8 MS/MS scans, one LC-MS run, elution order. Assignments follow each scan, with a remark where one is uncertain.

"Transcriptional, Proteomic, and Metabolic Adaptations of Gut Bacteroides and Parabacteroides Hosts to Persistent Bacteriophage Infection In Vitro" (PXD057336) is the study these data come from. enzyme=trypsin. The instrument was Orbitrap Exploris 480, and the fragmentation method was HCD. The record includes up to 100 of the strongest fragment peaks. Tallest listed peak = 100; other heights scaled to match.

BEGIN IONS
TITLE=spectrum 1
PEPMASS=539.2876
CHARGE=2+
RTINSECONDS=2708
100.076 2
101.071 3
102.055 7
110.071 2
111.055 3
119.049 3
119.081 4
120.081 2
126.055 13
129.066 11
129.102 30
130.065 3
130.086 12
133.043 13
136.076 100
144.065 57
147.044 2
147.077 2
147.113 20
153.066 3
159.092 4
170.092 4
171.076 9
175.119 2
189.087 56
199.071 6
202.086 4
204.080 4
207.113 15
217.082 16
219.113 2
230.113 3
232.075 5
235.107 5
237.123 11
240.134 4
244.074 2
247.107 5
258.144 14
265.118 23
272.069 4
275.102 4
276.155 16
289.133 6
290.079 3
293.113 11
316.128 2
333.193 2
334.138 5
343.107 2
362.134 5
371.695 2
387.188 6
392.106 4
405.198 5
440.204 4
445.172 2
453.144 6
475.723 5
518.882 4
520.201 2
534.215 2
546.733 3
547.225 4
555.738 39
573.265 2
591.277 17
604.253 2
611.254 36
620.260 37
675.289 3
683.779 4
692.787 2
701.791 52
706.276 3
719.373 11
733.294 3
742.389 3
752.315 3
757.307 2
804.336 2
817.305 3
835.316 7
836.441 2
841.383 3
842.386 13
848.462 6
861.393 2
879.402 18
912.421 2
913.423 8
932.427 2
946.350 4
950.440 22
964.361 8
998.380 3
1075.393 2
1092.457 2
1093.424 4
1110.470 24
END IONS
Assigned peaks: y1+ 147.113, y8+ 848.462, b2+ 230.113, y1-H2O+ 129.102, y1-NH3+ 130.086, imm. Q 101.071, imm. F 120.081
Proposed sequence: TQGFVNGNIK
Confidence in the match: 0.35
Another precursor seems to contribute: DTYEC[+57.0215]AC[+57.0215]KWEEK (3+), giving b2+ 217.082, y2+ 276.155, y3+ 405.198, y4+ 591.277, y5+ 719.373, y6+ 879.402, y7+ 950.440, y8+ 1110.470

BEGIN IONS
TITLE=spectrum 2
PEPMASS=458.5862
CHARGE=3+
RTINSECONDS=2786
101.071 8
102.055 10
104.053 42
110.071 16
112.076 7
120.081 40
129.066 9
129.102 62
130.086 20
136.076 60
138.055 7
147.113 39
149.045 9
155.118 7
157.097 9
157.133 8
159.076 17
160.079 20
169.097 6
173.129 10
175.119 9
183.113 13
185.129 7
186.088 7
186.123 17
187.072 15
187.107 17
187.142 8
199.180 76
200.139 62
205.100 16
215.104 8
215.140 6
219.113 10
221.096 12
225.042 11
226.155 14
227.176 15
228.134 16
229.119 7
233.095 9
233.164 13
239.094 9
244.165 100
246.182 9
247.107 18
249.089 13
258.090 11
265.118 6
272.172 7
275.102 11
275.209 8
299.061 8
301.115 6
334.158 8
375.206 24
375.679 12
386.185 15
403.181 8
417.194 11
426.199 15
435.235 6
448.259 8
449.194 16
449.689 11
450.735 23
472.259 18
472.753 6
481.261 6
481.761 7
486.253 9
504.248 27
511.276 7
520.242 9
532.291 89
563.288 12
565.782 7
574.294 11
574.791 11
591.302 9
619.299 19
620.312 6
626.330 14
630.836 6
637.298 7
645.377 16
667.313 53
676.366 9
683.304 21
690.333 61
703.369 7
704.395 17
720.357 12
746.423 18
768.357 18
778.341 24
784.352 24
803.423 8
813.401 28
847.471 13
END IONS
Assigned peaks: y1+ 147.113, y2+ 275.209, y3+ 435.235, y4+ 532.291, y5+ 645.377, y6+ 746.423, y7+ 847.471, y8++ 481.261, y10++ 574.294, y11++ 630.836, b2+ 227.176, y1-H2O+ 129.102, y1-NH3+ 130.086, y8-H2O++ 472.259, y8-NH3++ 472.753, y10-NH3++ 565.782, a2+ 199.180, int DAN 301.115, int PC[+57.0215]K 386.185, y8++ M+1 481.761, y10++ M+1 574.791
Proposed sequence: LIDANTTIPC[+57.0215]KK
Confidence in the match: 0.99
Another precursor seems to contribute: M[+15.9949]TYEMPK (2+), giving y2+ 244.165, b2+ 249.089, y3+ 375.206, y4+ 504.248, y5+ 667.313, y6+ 768.357

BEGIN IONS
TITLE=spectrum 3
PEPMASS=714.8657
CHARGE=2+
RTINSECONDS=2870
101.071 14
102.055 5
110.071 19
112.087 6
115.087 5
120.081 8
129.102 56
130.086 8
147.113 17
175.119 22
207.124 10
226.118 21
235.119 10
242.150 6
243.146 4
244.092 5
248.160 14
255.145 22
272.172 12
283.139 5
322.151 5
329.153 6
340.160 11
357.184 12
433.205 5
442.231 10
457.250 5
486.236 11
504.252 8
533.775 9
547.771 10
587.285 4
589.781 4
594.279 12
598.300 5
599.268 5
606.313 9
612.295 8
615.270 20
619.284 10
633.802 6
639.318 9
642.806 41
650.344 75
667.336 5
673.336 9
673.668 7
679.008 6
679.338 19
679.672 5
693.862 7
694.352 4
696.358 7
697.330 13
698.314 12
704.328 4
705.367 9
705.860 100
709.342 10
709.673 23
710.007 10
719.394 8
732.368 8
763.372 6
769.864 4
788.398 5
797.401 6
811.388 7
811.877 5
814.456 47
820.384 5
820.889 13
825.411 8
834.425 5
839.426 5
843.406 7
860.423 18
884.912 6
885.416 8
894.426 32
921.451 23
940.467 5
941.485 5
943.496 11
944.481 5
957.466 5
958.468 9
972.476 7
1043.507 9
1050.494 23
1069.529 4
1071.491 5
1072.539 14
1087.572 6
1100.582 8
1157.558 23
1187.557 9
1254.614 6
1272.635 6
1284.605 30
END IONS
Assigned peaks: y1+ 175.119, y2+ 272.172, y4+ 457.250, y7+ 814.456, y8+ 943.496, y9+ 1072.539, y11++ 650.344, b3+ 357.184, b4+ 486.236, b5+ 615.270, b7+ 825.411, b8+ 972.476, b9+ 1043.507, b10+ 1157.558, b11+ 1254.614, y2-NH3+ 255.145, y5-NH3+ 587.285, y10-NH3++ 606.313, b3-NH3+ 340.160, a1+ 102.055, a8+ 944.481, precursor-H2O++ 705.860, int ANP 283.139, imm. R-NH3 112.087, imm. F 120.081
Proposed sequence: EAREEPLFANPR
Confidence in the match: 0.99
Another precursor seems to contribute: GGNKFDLQPHESDITEQTK (3+), giving y1+ 147.113, y2+ 248.160, b6+ 619.284, y6+ 719.394, b7+ 732.368, y7+ 834.425, b8+ 860.423, y8+ 921.451, y9+ 1050.494, y10+ 1187.557, y11+ 1284.605

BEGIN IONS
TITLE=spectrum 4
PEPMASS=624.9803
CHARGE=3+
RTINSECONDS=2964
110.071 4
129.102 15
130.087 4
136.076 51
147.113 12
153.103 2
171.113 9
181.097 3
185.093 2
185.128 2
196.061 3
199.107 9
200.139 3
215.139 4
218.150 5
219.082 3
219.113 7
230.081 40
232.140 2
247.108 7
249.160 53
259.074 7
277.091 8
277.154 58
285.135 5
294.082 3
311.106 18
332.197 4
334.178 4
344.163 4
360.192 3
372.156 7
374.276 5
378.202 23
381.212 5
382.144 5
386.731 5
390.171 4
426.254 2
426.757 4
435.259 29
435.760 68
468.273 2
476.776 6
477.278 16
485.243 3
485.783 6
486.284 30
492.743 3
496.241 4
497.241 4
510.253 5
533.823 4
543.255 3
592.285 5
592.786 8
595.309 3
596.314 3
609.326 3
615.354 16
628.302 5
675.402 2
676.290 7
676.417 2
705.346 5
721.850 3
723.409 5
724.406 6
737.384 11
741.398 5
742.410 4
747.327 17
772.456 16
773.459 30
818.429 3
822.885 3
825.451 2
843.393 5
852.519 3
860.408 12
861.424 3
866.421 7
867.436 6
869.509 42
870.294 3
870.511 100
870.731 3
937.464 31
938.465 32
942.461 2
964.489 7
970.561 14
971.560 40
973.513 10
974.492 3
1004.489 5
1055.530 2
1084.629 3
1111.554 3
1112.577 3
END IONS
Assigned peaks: y1+ 147.113, y2+ 218.150, y6+ 705.346, y7+ 818.429, y9+ 1004.489, y13+++ 497.241, b5+ 628.302, b6+ 741.398, b8++ 492.743, b9+ 1055.530, y1-H2O+ 129.102, y1-NH3+ 130.087, y2-H2O+ 200.139, y6-H2O++ 344.163
Proposed sequence: QRVEDLQDALDDEKAK
Confidence in the match: 0.90
Another precursor seems to contribute: YLTPPSVDVKK (2+), giving b2+ 277.154, y3+ 374.276, b3+ 378.202, y6+ 675.402, y7+ 772.456, y8+ 869.509, y9+ 970.561

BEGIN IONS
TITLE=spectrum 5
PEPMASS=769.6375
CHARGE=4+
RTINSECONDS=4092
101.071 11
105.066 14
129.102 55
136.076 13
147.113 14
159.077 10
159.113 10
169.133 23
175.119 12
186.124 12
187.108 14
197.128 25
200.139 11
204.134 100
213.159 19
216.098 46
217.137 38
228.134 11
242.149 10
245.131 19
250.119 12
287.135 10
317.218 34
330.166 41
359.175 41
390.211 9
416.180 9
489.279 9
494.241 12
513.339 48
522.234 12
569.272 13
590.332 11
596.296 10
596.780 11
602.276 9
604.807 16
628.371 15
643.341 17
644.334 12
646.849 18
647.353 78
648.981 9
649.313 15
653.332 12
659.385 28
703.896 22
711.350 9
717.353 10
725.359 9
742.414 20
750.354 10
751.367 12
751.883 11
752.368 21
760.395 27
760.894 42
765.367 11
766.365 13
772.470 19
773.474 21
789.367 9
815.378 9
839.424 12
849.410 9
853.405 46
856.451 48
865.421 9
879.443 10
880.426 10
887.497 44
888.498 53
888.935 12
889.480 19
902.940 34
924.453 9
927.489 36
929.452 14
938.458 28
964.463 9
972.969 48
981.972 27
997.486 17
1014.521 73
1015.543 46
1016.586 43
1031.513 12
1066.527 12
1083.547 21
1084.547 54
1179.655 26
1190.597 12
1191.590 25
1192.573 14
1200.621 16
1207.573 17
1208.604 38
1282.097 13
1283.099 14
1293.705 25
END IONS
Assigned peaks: y1+ 147.113, y2+ 204.134, y3+ 317.218, y3++ 159.113, y5+ 513.339, y6+ 628.371, y7+ 742.414, y8+ 856.451, y9+ 927.489, y10+ 1014.521, y12+ 1200.621, b2+ 216.098, b3+ 287.135, b4+ 416.180, b6+ 643.341, b15++ 853.405, b15+++ 569.272, b16++ 902.940, b17++ 938.458, b18++ 981.972, b19++ 1031.513, b24++ 1282.097, y1-H2O+ 129.102, y2-H2O+ 186.124, y2-NH3+ 187.108, y8-NH3+ 839.424, y10-NH3+ 997.486, b17-H2O++ 929.452, b18-H2O++ 972.969, imm. Q 101.071, imm. Y 136.076
Proposed sequence: SQAEKVGDNYDKIEQVASVSANNDPVIGK
Confidence in the match: 0.99
Another precursor seems to contribute: MINYKDLGLVNTR (2+), giving y1+ 175.119, b2+ 245.131, b3+ 359.175, y3+ 390.211, y4+ 489.279, b4+ 522.234, y6+ 659.385, y7+ 772.470, y8+ 887.497

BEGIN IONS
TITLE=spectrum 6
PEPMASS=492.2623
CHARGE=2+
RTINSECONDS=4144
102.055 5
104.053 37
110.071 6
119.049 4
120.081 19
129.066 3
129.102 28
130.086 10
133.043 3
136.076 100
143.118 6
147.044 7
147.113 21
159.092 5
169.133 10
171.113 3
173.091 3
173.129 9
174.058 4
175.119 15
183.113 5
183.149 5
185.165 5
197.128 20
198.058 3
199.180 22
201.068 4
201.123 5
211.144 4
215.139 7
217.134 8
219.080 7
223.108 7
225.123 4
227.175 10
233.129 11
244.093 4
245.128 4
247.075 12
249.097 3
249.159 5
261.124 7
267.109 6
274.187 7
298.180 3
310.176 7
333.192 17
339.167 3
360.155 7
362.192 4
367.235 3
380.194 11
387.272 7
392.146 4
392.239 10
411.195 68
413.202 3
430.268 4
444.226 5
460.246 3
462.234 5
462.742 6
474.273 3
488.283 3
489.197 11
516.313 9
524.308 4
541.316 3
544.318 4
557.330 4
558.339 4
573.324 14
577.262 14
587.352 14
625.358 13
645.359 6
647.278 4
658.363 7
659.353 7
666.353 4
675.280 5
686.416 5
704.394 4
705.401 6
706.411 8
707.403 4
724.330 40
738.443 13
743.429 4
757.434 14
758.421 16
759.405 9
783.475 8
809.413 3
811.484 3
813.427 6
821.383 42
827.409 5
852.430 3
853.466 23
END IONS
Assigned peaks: y1+ 175.119, y2+ 274.187, y3+ 387.272, y4+ 516.313, y5+ 645.359, y6+ 759.405, b2+ 225.123, b3+ 339.167, b7+ 809.413, a2+ 197.128, imm. E 102.055
Proposed sequence: [-17.0265]-QINEEIVR
Confidence in the match: 0.90
Another precursor seems to contribute: YPFDEWK (2+), giving y1+ 147.113, b2+ 261.124, y2+ 333.192, y3+ 462.234, y4+ 577.262, y5+ 724.330, y6+ 821.383

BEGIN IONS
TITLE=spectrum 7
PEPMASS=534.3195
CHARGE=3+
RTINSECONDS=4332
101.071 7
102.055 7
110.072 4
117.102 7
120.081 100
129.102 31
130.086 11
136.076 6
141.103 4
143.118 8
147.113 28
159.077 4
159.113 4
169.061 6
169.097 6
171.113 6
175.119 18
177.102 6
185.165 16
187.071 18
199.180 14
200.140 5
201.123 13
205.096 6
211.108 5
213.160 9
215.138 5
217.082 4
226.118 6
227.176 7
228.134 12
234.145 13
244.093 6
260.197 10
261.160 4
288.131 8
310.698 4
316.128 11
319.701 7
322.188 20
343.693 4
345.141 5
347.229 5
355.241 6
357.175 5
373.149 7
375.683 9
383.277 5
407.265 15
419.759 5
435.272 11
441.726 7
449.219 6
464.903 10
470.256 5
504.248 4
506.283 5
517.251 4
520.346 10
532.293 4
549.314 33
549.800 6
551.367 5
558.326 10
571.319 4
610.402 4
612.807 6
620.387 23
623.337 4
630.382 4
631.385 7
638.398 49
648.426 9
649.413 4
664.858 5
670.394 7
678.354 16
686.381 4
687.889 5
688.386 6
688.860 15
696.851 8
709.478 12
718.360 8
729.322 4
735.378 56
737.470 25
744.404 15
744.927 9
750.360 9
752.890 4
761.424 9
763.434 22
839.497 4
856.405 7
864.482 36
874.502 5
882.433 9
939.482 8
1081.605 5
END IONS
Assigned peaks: y1+ 147.113, y2+ 260.197, y3+ 407.265, y4+ 520.346, y6+ 763.434, y7+ 864.482, y12++ 687.889, b2+ 227.176, b3+ 383.277, b5+ 551.367, b6+ 638.398, b6++ 319.701, b7+ 737.470, b8++ 419.759, b10+ 1081.605, y1-H2O+ 129.102, y1-NH3+ 130.086, y5-NH3+ 631.385, b6-H2O+ 620.387, b6-H2O++ 310.698, b10-H2O++ 532.293, a2+ 199.180, a6+ 610.402, int TDQ 345.141, int DQI 357.175, int DQIF 504.248, imm. Q 101.071, imm. F 120.081, y12++ M+1 688.386
Proposed sequence: ILRPASVTDQIFIK
Confidence in the match: 0.99
Another precursor seems to contribute: EGFGENLFR (2+), giving y1+ 175.119, b2+ 187.071, y2+ 322.188, y3+ 435.272, y4+ 549.314, y5+ 678.354, y6+ 735.378

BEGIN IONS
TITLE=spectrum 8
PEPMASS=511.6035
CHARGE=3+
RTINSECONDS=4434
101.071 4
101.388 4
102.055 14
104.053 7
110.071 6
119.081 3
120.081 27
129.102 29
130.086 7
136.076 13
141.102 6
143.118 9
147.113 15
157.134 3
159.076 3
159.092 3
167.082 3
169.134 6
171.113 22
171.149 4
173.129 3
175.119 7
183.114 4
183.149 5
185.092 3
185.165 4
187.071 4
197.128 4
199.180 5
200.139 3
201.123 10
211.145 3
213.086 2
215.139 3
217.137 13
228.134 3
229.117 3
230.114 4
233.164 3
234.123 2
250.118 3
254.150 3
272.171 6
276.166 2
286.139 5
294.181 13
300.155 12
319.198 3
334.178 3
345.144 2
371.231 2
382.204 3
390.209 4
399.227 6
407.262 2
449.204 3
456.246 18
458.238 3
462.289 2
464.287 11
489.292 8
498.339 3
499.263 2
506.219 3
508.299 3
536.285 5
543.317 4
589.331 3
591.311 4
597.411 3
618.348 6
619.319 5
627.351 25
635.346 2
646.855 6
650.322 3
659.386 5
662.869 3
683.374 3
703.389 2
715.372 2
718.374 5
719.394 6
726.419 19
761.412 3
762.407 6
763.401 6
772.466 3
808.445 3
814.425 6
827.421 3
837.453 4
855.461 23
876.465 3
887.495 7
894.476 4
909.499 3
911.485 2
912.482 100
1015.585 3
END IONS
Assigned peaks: y1+ 147.113, y3+ 319.198, y6+ 618.348, y7+ 719.394, b4+ 458.238, y1-H2O+ 129.102, y1-NH3+ 130.086, y2-H2O+ 200.139, y2-NH3+ 201.123, imm. E 102.055, imm. W 159.092
Proposed sequence: IWSALNETEGLTAK
Confidence in the match: 0.90